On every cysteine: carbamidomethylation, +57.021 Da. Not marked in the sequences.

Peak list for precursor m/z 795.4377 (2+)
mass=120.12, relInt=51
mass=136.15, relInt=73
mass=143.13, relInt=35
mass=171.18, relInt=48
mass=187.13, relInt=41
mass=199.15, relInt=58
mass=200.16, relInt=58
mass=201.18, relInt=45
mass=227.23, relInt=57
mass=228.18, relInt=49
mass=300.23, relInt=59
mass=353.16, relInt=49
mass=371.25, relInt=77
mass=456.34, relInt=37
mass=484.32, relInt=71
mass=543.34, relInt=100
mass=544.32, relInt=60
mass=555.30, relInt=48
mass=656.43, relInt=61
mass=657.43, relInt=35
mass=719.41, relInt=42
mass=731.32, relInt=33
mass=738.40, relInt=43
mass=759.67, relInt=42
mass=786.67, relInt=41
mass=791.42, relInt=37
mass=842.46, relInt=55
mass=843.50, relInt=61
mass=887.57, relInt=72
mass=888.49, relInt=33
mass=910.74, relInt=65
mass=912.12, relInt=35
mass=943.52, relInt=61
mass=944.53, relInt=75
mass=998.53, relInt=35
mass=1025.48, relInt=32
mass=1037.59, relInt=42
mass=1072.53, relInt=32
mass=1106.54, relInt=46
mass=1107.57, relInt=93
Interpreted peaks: 543.34 [y5], 371.25 [b4], 136.15 [Y immonium], 484.32 [b5], 656.43 [y6], 943.52 [y8], 199.15 [a2], 227.23 [b2], 842.46 [y7], 353.16 [b4-H2O], 1106.54 [y9], 786.67 [precursor-H2O++], 456.34 [a5]
Suggested sequence: (+42.01)-LASGLYTWLPTGLR
Est. probability: 85%
Could also be: another sequence or form 15%
PTMs: acetylation on the N-terminus | Chemical formula: C75H116N18O20 | Explained intensity: 38% | Bonds covered: 7 of 13 | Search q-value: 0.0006 | Precursor neutral mass: 1588.861 Da

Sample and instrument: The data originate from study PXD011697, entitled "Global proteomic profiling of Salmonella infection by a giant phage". Enzyme used for proteolysis: trypsin. Instrument used: Orbitrap Fusion Lumos. Fragment masses are of low resolution, good to about 0.5 m/z.